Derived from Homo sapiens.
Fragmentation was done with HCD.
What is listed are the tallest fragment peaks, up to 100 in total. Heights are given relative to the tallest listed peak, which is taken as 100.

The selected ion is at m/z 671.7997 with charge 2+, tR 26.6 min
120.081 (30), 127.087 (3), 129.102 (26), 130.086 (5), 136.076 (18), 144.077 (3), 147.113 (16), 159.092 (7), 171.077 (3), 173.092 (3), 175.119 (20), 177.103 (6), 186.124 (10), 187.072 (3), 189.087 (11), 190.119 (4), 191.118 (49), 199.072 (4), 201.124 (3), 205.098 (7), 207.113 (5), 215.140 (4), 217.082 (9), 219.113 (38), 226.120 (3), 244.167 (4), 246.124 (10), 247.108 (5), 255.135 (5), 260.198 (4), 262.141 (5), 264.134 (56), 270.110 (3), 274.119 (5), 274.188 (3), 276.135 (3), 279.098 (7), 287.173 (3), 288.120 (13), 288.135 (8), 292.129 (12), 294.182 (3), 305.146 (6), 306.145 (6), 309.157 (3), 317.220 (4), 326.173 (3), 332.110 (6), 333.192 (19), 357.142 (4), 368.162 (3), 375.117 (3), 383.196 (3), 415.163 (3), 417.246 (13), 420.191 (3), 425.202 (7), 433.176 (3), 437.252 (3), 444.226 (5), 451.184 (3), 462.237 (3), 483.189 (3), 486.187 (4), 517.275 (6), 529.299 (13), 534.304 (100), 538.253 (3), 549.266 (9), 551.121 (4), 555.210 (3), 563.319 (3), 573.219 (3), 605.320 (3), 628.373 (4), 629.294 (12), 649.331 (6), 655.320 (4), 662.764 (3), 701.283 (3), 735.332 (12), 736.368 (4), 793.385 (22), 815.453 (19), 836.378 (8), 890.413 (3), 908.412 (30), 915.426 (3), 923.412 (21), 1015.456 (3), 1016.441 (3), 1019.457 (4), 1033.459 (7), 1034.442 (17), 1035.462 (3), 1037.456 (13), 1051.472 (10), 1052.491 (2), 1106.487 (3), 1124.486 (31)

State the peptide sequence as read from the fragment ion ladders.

The 2+ precursor ion, m/z 671.7997, has neutral mass 1341.585 Da.

y ions read from the C-terminal end; the starting point is water plus a proton (19.018):
y1 175.119: +156.101 = R
y2 274.188: +99.069 = V
y3 437.252: +163.064 = Y
y4 534.304: +97.052 = P
y5 649.331: +115.027 = D
y6 736.368: +87.037 = S
y7 793.385: +57.017 = G
y8 908.412: +115.027 = D
y9 1037.456: +129.044 = E
y10 1124.486: +87.030 = S
Final y -> MH+: 218.11 = a gap that fits A + F (order open)

Take a proton (1.007) as the start and read the b series from the N-terminus:
b2 219.113: +218.106 = a gap that fits A + F (order open)
b3 306.145: +87.032 = S

Sequence with mass gaps: {218.106}SEDGSDPYVR.

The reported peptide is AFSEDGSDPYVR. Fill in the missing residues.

218.106 Da is AF, whose residues add up to 218.106.
Its calculated mass is 1341.584 Da, and the precursor gives 1341.585.

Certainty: very strong, 99%
Annotation:
* 120.081 = imm(F)
* 136.076 = imm(Y)
* 175.119 = y1
* 189.087 = int. SE-CO
* 191.118 = a2
* 199.072 = int. SE-H2O
* 217.082 = int. SE
* 219.113 = b2
* 274.188 = y2
* 288.135 = b3-H2O
* 306.145 = b3
* 332.110 = int. SED
* 357.142 = int. GSDP
* 375.117 = int. DGSD
* 437.252 = y3
* 517.275 = y4-NH3
* 534.304 = y4
* 649.331 = y5
* 736.368 = y6
* 793.385 = y7
* 908.412 = y8
* 1037.456 = y9
* 1106.487 = y10-H2O
* 1124.486 = y10